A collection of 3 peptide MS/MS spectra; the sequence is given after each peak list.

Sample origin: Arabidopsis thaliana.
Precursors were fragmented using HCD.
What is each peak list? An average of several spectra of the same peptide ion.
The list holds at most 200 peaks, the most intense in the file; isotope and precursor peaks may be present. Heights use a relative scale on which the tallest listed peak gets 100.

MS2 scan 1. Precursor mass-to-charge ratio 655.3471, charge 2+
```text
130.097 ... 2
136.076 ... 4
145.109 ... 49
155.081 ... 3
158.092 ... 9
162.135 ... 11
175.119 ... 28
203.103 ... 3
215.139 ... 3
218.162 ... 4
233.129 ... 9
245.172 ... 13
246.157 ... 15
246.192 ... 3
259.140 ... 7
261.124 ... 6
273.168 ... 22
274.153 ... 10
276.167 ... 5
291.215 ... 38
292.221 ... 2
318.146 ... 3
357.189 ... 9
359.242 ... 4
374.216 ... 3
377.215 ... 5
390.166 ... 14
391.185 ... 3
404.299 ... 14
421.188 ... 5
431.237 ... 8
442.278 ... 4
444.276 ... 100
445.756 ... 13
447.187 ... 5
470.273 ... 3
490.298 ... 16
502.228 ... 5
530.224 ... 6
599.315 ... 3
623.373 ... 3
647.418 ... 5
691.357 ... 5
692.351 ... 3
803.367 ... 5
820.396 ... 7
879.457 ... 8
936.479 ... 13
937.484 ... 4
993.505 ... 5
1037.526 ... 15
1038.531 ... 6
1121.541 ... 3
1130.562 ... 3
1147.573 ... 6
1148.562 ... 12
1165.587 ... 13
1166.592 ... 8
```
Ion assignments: 136.076 immonium Y, 145.109 tag ion, 158.092 y1-17, 175.119 y1, 245.172 a1, 259.140 y2-17, 273.168 b1, 276.167 y2, 318.146 int GPY, 357.189 b2-17, 374.216 b2, 377.215 y3, 390.166 int PYE, 431.237 b3, 447.187 int GPYE, 490.298 y4, 691.357 b5, 692.351 b5 M+1, 803.367 b6-17, 820.396 b6, 879.457 y7, 936.479 y8, 937.484 y8 M+1, 1037.526 y9, 1038.531 y9 M+1
First choice: (+144.10)-QTGPYEITTR
Confidence in the match: 99%
Other possibilities: -

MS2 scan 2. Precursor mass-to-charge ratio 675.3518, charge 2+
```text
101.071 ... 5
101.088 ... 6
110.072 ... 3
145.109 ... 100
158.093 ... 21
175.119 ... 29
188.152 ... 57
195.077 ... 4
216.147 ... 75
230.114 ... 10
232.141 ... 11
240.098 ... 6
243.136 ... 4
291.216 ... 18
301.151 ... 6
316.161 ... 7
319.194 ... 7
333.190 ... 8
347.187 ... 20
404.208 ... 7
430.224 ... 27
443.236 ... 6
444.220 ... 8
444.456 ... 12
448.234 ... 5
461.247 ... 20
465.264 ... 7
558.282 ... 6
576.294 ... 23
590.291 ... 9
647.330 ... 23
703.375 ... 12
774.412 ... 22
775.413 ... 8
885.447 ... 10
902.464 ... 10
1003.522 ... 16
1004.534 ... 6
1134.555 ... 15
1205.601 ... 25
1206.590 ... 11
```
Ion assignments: 101.071 immonium Q, 145.109 tag ion, 158.093 y1-17, 175.119 y1, 188.152 a1, 216.147 b1, 230.114 int TQ, 232.141 y2, 243.136 int LE, 301.151 int TQA, 316.161 y3-17, 319.194 a2, 333.190 y3, 347.187 b2, 430.224 b3-18, 443.236 y4-18, 444.220 y4-17, 448.234 b3, 461.247 y4, 558.282 b4-18, 576.294 b4, 590.291 y5, 647.330 b5, 703.375 y6, 774.412 y7, 775.413 y7 M+1, 885.447 y8-17, 902.464 y8, 1003.522 y9, 1004.534 y9 M+1, 1134.555 y10
First choice: (+144.10)-AMTQALEQTGR
Confidence in the match: 99%
Other possibilities: -

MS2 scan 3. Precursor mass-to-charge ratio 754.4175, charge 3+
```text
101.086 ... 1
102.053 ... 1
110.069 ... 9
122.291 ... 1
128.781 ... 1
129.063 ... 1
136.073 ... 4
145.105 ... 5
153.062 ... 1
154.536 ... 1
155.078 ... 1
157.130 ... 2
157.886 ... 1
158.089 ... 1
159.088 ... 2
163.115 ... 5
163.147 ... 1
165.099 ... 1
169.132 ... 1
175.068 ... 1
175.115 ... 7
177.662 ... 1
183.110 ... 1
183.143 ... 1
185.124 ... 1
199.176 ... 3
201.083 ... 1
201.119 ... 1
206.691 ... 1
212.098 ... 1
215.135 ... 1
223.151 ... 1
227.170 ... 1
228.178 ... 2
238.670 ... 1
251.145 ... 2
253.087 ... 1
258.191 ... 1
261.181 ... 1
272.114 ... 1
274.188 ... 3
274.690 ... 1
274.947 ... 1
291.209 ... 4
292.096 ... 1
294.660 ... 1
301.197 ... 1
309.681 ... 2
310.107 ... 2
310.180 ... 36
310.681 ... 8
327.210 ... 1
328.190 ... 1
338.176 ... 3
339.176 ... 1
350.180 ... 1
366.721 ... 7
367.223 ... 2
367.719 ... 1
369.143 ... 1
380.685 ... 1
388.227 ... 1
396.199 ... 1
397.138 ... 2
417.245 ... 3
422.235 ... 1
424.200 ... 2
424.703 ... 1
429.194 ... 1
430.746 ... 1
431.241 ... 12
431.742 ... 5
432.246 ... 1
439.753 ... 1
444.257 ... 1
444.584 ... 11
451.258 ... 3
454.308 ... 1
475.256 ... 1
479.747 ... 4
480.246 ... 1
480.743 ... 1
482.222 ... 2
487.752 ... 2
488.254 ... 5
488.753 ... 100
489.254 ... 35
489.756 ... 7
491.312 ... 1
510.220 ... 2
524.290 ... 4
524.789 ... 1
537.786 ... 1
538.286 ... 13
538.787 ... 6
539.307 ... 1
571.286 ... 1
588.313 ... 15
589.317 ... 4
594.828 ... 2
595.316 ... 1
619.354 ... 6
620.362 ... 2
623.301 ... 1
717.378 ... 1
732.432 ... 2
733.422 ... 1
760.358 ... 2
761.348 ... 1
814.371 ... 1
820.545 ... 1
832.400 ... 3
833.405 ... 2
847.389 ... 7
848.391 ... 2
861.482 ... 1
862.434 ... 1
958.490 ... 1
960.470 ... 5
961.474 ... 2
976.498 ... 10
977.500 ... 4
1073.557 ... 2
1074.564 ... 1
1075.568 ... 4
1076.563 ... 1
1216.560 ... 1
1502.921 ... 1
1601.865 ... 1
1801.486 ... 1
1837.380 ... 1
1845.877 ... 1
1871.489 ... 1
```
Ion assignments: 102.053 immonium E, 110.069 immonium H, 136.073 immonium Y, 145.105 tag ion, 158.089 y1-17, 175.115 y1, 183.110 int LS-18, 199.176 int LI-28, 201.119 int LS, 223.151 int HL-28, 227.170 int LI, 251.145 int HL, 253.087 int DH, 294.660 y4^2, 310.107 int GDH, 310.180 b3^2, 310.681 b3^2 M+1, 338.176 y2, 339.176 y2 M+1, 366.721 b4^2, 367.223 b4^2 M+1, 367.719 b4^2 M+2, 380.685 y6^2, 388.227 int K(+144.10)D, 397.138 int SGDH, 422.235 b5-18^2, 424.200 y7^2, 424.703 y7^2 M+1, 431.241 b5^2, 431.742 b5^2 M+1, 432.246 b5^2 M+2, 451.258 y3, 479.747 b6-18^2, 480.246 b6-18^2 M+1, 480.743 b6-18^2 M+2, 488.753 b6^2, 489.254 b6^2 M+1, 489.756 b6^2 M+2, 538.286 b7^2, 538.787 b7^2 M+1, 571.286 y4-17, 588.313 y4, 589.317 y4 M+1, 594.828 b8^2, 619.354 b3, 620.362 b3 M+1, 732.432 b4, 760.358 y6, 847.389 y7, 848.391 y7 M+1, 861.482 b5, 958.490 b6-18, 960.470 y8, 961.474 y8 M+1, 976.498 b6, 977.500 b6 M+1, 1073.557 y9, 1074.564 y9 M+1, 1075.568 b7, 1076.563 b7 M+1
First choice: (+144.10)-SK(+144.10)DIEDVLILSGDHLYR
Confidence in the match: 99%
Other possibilities: -